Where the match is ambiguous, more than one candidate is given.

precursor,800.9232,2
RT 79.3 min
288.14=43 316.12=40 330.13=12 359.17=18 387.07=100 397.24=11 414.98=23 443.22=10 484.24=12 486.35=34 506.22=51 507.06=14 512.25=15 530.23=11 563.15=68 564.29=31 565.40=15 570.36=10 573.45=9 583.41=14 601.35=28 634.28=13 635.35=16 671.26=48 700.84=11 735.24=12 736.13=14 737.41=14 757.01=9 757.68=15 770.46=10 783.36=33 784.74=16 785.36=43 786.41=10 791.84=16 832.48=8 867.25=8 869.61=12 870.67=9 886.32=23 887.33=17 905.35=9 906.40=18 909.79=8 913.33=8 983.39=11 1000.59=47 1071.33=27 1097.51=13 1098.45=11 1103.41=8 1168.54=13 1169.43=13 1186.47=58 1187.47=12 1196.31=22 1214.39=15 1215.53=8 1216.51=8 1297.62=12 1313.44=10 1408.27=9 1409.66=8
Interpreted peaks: 288.14: y2+; 316.12: b3+; 387.07: y3+; 397.24: b4-H2O+; 414.98: b4+; 486.35: y4+; 512.25: b5-H2O+; 530.23: b5+; 601.35: b6+; 671.26: y6+; 700.84: y13++; 785.36: y7+; 786.41: y7+ 13C; 791.84: prec-H2O++; 886.32: y8+; 913.33: b9-NH3+; 983.39: y9-NH3+; 1000.59: y9+; 1071.33: y10+; 1168.54: y11-H2O+; 1186.47: y11+; 1187.47: y11+ 13C; 1196.31: b12-H2O+; 1214.39: b12+; 1215.53: b12+ 13C; 1313.44: b13+; 1409.66: b14-NH3+
Proposed peptides: {"SLDVDANTNGQVVIR": "confident"}
Mods: none
Calculated monoisotopic mass: 1599.8216 Da
Share of listed intensity explained: 55%
Backbone bonds with an ion: 11 of 14
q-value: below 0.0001
From protein: Putative acyl-CoA thioester hydrolase YbhC (ybhC, P46130)
Residues: 346-360
Protein's organism: Escherichia coli
Residues whose order the peaks leave open: S1-L2, G10-Q11, I14-R15

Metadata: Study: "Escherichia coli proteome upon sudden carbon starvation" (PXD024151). Taxon: Escherichia coli. Sample details: material: cells. The enzyme used for digestion was trypsin. Which instrument and fragmentation? LTQ Orbitrap Elite and CID. Expect fragment mass errors of up to 0.5 m/z.